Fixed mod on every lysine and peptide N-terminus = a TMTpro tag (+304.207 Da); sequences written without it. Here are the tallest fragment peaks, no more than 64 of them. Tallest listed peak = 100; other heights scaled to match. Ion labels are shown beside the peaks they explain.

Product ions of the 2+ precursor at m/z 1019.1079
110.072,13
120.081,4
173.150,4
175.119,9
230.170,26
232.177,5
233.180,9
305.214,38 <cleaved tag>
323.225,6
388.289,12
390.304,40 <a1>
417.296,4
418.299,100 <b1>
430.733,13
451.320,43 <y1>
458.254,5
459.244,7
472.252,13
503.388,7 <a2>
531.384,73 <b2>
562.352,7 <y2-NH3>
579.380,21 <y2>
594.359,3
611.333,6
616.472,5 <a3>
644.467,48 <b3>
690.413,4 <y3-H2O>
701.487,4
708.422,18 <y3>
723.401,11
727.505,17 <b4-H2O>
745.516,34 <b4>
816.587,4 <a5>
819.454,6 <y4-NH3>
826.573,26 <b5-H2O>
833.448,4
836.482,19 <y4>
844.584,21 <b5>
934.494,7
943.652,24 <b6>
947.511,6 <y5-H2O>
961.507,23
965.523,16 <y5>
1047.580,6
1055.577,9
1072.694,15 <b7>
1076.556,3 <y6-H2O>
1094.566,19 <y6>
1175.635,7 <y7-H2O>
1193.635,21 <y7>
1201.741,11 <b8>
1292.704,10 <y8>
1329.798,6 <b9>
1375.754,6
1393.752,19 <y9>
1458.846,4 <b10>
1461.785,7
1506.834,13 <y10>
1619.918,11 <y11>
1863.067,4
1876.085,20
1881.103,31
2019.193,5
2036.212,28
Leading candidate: IIITVVEEQEQK [firm, 99%]
Mods: only the fixed ones | Elemental formula: C79[13C]14H159N17[15N]4O28 | Precursor error: -0.1 ppm | Share of listed intensity explained: 70% | Bond coverage: 11 of 11 | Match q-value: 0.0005 | Residues whose order the peaks leave open: none

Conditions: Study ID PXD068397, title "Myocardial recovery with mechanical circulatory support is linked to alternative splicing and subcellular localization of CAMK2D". In terms of species, the sample is from Homo sapiens. Digested with trypsin. The experiment used Q Exactive HF-X as its mass spectrometer. Multiply charged fragments may be listed at their singly charged m/z, since the data were charge-deconvoluted.